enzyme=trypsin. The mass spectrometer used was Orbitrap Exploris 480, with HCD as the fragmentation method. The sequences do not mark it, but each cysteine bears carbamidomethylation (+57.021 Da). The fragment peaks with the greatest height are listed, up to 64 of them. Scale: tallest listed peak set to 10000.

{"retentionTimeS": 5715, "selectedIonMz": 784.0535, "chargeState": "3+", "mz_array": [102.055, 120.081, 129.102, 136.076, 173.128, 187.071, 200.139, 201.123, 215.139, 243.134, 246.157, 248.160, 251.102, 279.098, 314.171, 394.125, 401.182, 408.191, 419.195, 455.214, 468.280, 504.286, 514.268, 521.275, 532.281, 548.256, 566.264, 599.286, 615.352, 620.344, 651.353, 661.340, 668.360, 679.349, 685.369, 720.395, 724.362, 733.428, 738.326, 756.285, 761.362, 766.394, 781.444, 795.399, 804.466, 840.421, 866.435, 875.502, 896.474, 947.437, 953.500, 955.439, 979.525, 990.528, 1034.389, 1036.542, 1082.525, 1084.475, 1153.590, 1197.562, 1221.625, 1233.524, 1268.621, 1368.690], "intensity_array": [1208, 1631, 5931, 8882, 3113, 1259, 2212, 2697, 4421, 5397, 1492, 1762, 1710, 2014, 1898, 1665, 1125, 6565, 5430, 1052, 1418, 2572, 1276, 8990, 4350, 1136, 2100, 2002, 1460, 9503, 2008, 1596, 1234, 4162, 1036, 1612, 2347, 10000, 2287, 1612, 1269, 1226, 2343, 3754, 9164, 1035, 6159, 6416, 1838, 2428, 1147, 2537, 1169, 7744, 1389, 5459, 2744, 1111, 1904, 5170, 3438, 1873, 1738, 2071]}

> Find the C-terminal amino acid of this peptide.
Residue: lysine (K).

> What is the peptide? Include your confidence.
IEAKPEIDGEDYDAALVLCTK [99%]

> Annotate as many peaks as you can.
102.055 E immonium; 129.102 y1-H2O; 136.076 Y immonium; 187.071 GE internal; 200.139 AK internal; 215.139 a2; 243.134 b2; 248.160 y2; 251.102 DY-CO internal; 279.098 DY internal; 314.171 b3; 394.125 DYD internal; 408.191 y3; 455.214 PEID internal; 468.280 KPEI internal; 521.275 y4; 599.286 b11++; 620.344 y5; 668.360 b6; 733.428 y6; 738.326 b13++; 781.444 b7; 804.466 y7; 875.502 y8; 896.474 b8; 953.500 b9; 990.528 y9; 1153.590 y10; 1197.562 b11; 1268.621 y11
Likely also present: TVFGQGLAAYTVDAR (2+, m/z 784.91): 201.123 b2; 246.157 y2; 724.362 y6; 795.399 y7; 866.435 y8; 979.525 y9; 1036.542 y10; 1221.625 y12; 1368.690 y13